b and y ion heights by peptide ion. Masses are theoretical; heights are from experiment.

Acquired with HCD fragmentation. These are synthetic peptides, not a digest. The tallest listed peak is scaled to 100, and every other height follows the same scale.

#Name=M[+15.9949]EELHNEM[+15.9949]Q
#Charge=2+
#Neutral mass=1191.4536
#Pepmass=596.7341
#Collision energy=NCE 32
| m/z | RA | Ion |
| :-: | :-: | :-: |
| 147.076 | 100.0 | y_1+ |
| 277.085 | 59.0 | b_2+ |
| 294.112 | 42.0 | y_2+ |
| 406.128 | 49.0 | b_3+ |
| 450.182 | 69.0 | b_7++ |
| 523.700 | 18.0 | b_8++ |
| 656.271 | 21.0 | b_5+ |
| 674.256 | 26.0 | y_5+ |
| 770.314 | 32.0 | b_6+ |
| 899.356 | 81.0 | b_7+ |
| 916.383 | 29.0 | y_7+ |
| 1045.426 | 20.0 | y_8+ |
$$$$

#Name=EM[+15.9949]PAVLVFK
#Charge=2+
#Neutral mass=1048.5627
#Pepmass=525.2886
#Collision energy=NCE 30
| m/z | RA | Ion |
| :-: | :-: | :-: |
| 147.113 | 6.0 | y_1+ |
| 277.085 | 21.0 | b_2+ |
| 294.181 | 12.0 | y_2+ |
| 387.250 | 48.0 | y_7++ |
| 393.250 | 8.0 | y_3+ |
| 460.767 | 3.0 | y_8++ |
| 506.334 | 14.0 | y_4+ |
| 605.402 | 12.0 | y_5+ |
| 676.439 | 7.0 | y_6+ |
| 773.492 | 100.0 | y_7+ |
$$$$

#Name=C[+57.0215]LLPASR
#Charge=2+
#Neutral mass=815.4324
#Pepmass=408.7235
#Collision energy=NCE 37
| m/z | RA | Ion |
| :-: | :-: | :-: |
| 175.119 | 29.0 | y_1+ |
| 215.624 | 11.0 | y_4++ |
| 262.151 | 6.0 | y_2+ |
| 274.122 | 26.0 | b_2+ |
| 333.188 | 10.0 | y_3+ |
| 387.206 | 7.0 | b_3+ |
| 430.241 | 100.0 | y_4+ |
| 543.325 | 45.0 | y_5+ |
| 656.409 | 7.0 | y_6+ |
$$$$